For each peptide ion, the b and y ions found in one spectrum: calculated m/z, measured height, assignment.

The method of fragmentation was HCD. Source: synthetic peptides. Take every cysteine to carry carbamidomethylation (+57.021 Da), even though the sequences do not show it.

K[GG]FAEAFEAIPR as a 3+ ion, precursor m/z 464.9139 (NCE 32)
175.119 15 y1
272.172 56 y2
385.256 24 y3
390.214 5 b2
456.293 100 y4
461.251 10 b3
585.336 74 y5
590.293 15 b4
661.330 54 b5
732.404 12 y6
803.441 4 y7
808.399 20 b6
937.441 6 b7
1008.479 4 b8

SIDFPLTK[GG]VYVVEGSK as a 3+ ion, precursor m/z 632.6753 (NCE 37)
147.113 27 y1
201.123 64 b2
234.145 19 y2
291.166 64 y3
316.150 71 b3
420.209 60 y4
463.219 3 b4
519.277 73 y5
560.271 4 b5
561.811 6 y9 2+
612.335 16 y10 2+
618.346 56 y6
668.877 4 y11 2+
717.404 49 y12 2+
781.409 100 y7
790.938 4 y13 2+
880.477 62 y8
1016.541 3 b8
1122.615 20 y9
1223.663 33 y10
1336.747 13 y11
1433.800 5 y12

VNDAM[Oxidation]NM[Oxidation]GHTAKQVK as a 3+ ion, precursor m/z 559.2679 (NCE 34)
147.113 47 y1
214.119 55 b2
246.181 44 y2
329.146 24 b3
374.240 23 y3
502.335 18 y4
508.271 8 y9 2+
565.293 38 y10 2+
573.372 22 y5
638.810 44 y11 2+
674.329 69 y12 2+
674.420 30 y6
715.811 7 b13 2+
731.842 100 y13 2+
788.864 87 y14 2+
811.478 10 y7
868.500 33 y8

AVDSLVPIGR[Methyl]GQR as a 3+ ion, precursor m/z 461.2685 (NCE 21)
171.113 12 b2
286.140 3 b3
373.172 1 b4
399.241 7 y7 2+
448.775 13 y8 2+
486.256 2 b5
505.317 6 y9 2+
548.833 15 y10 2+
606.346 100 y11 2+
655.881 2 y12 2+

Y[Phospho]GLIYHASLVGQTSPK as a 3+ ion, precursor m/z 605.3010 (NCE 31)
147.113 11 y1
244.166 36 y2
301.058 18 b2
331.198 10 y3
358.701 5 y7 2+
414.142 14 b3
432.245 10 y4
527.227 1 b4
560.304 9 y5
562.807 36 y11 2+
617.325 100 y6
644.338 20 y12 2+
700.880 24 y13 2+
716.394 44 y7
757.422 9 y14 2+
785.933 15 y15 2+
827.349 3 b6
829.478 11 y8
898.386 5 b7
916.510 18 y9
985.418 16 b8
987.547 25 y10
1098.502 10 b9
1124.606 3 y11

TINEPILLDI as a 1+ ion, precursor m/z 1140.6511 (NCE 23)
458.225 22 b4
555.277 6 b5
668.361 43 b6
683.434 94 y6
781.445 85 b7
812.476 12 y7
894.529 100 b8
926.519 17 y8
1009.556 46 b9

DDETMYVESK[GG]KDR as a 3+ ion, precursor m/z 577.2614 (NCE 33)
175.119 18 y1
231.061 62 b2
290.146 10 y2
360.104 17 b3
374.209 11 y5 2+
418.241 11 y3
438.730 18 y6 2+
461.151 8 b4
488.265 43 y7 2+
569.796 100 y8 2+
635.316 75 y9 2+
660.379 9 y4
685.840 73 y10 2+
747.411 37 y5
750.362 36 y11 2+
807.875 5 y12 2+
876.453 63 y6
975.522 44 y7
1138.585 25 y8
1269.626 4 y9

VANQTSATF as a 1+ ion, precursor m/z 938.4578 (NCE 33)
171.113 47 b2
267.134 49 y2
285.156 100 b3
413.214 67 b4
514.262 75 b5
526.251 28 y5
654.309 39 y6

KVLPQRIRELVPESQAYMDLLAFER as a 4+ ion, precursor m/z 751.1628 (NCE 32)
175.119 50 y1
226.119 4 y3 2+
228.171 2 b2
304.162 14 y2
318.179 4 y5 2+
451.230 38 y3
520.319 10 b13 3+
522.267 100 y4
549.330 18 b14 3+
592.016 20 b15 3+
615.695 26 b16 3+
635.351 82 y5
666.927 26 b11 2+
748.435 38 y6
752.072 60 b19 3+
779.975 34 b13 2+
823.491 24 b14 2+
863.462 72 y7
887.520 52 b15 2+
923.039 92 b16 2+
994.503 42 y8
1004.571 36 b17 2+
1127.604 36 b19 2+
1157.566 14 y9
1184.146 6 b20 2+
1228.603 8 y10

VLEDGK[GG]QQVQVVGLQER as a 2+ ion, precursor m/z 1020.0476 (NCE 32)
175.119 15 y1
213.160 14 b2
304.162 9 y2
342.202 3 b3
432.220 29 y3
457.229 3 b4
514.251 3 b5
545.304 12 y4
556.291 2 b9 2+
602.326 100 y5
701.394 67 y6
756.389 15 b6
763.426 3 y12 2+
791.937 3 y13 2+
800.462 50 y7
849.450 4 y14 2+
884.447 9 b7
913.971 3 y15 2+
928.521 85 y8
970.513 2 y16 2+
1012.506 10 b8
1027.589 57 y9
1111.574 10 b9
1155.648 58 y10
1239.633 5 b10
1283.707 63 y11
1338.701 4 b11
1437.770 3 b12
1525.844 4 y12
1582.866 11 y13
1697.893 6 y14
1826.936 3 y15